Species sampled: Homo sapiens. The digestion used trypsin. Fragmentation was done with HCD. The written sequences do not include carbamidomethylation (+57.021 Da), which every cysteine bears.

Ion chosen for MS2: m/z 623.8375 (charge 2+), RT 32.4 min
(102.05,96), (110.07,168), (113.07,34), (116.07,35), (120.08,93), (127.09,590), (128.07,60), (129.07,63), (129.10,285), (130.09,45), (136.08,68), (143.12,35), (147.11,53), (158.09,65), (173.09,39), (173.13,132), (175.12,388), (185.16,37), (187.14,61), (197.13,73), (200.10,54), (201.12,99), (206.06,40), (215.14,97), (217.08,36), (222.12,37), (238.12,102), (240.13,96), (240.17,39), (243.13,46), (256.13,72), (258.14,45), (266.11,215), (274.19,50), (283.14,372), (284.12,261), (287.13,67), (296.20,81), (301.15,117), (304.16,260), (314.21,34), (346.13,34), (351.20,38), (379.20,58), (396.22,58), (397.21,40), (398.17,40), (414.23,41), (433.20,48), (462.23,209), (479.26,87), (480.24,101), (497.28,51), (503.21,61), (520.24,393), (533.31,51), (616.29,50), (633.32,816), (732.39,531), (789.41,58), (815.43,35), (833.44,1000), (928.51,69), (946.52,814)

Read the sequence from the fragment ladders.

The precursor has m/z 623.8375 and charge 2+, which gives a neutral mass of 1245.660 Da.

y series, read from the C-terminus, starting from water plus a proton (19.018):
y1 175.12: +156.10 = R
y2 304.16: +129.04 = E
y3 433.20: +129.04 = E
y4 520.24: +87.04 = S
y5 633.32: +113.08 = L/I
y6 732.39: +99.07 = V
y7 833.44: +101.05 = T
y8 946.52: +113.08 = L/I
The gap from the last y ion to the whole peptide (MH+) is 300.15, which corresponds to residues not identified by this step

b ions read from the N-terminal end; the starting point is a proton (1.007):
b ion 301.15: +300.14 = residues not identified by this step
b ion 414.23: +113.08 = L/I

So far the sequence reads [300.14]LTVLSEER, with masses in place of the unread parts. L is written for L/I.

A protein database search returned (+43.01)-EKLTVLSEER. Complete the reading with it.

300.14 = (+43.01)-EK (calculated 300.143)
The whole peptide comes to 1245.656 Da, against 1245.660 measured.

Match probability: 0.99
Interpreted peaks:
- y1, 175.12
- y2, 304.16
- y3, 433.20
- y4, 520.24
- y5, 633.32
- y6, 732.39
- y7, 833.44
- y8, 946.52
- b2, 301.15
- b3, 414.23
- y1-NH3, 158.09
- y2-NH3, 287.13
- y4-NH3, 503.21
- y5-NH3, 616.29
- y7-H2O, 815.43
- y8-H2O, 928.51
- b2-H2O, 283.14
- b2-NH3, 284.12
- b3-H2O, 396.22
- b3-NH3, 397.21
- int(TV-CO), 173.13
- int(LT-CO), 187.14
- int(LT-H2O), 197.13
- int(TV), 201.12
- int(LT), 215.14
- int(SE), 217.08
- int(LTV-H2O), 296.20
- int(LTV), 314.21
- int(SEE), 346.13
- immonium E, 102.05